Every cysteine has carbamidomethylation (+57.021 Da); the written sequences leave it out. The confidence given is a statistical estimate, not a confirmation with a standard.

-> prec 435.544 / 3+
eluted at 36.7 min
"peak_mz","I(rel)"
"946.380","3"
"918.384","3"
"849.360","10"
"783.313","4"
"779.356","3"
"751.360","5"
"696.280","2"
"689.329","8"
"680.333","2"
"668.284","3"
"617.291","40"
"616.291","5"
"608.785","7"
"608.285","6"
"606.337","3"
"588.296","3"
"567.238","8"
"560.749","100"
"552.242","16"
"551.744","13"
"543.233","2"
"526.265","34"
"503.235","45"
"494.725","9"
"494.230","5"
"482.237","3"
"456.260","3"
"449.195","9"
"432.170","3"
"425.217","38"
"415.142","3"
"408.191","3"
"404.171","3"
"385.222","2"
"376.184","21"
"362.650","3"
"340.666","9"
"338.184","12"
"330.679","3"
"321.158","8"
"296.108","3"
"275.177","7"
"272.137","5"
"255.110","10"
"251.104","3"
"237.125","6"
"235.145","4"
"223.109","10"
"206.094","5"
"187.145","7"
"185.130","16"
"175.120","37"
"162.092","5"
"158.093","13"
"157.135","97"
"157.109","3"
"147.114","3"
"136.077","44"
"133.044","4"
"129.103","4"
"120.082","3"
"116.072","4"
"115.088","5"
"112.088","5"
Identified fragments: imm R-NH3 = 112.09; imm C(cam) = 133.04; imm Y = 136.08; y1-H2O = 157.11; a2 = 157.14; y1-NH3 = 158.09; y1 = 175.12; b2 = 185.13; int SY-CO = 223.11; int SY = 251.10; int DR = 272.14; y2-NH3 = 321.16; y2 = 338.18; int LDR = 385.22; y3-NH3 = 408.19; y3 = 425.22; int DRC = 432.17; b4 = 456.26; y7-H2O 2+ = 494.23; y7-NH3 2+ = 494.73; y7 2+ = 503.24; y4 = 526.27; y8-H2O 2+ = 551.74; y8-H2O 2+ iso1 = 552.24; y8 2+ = 560.75; a5 = 588.30; y9-H2O 2+ = 608.29; y9-H2O 2+ iso1 = 608.79; b5 = 616.29; y9 2+ = 617.29; y5 = 689.33; a6 = 751.36; b6 = 779.36; y6 = 849.36
Peptide candidates: {"ALDRCYTSYR": "99%"}
Explained intensity: 81%
Source protein: Hydroxymethylglutaryl-CoA synthase, mitochondrial (HMGCS2, P54868)
Protein's organism: Homo sapiens
Observed mass: 1303.610 Da
Order taken from the database: none

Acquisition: Taxonomy: Homo sapiens. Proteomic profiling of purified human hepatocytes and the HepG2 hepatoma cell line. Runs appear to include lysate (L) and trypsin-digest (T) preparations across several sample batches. Experimental condition: method: Q Exactive, LC-MS/MS. The protein sample was treated with trypsin for digestion. Precursors were fragmented using HCD.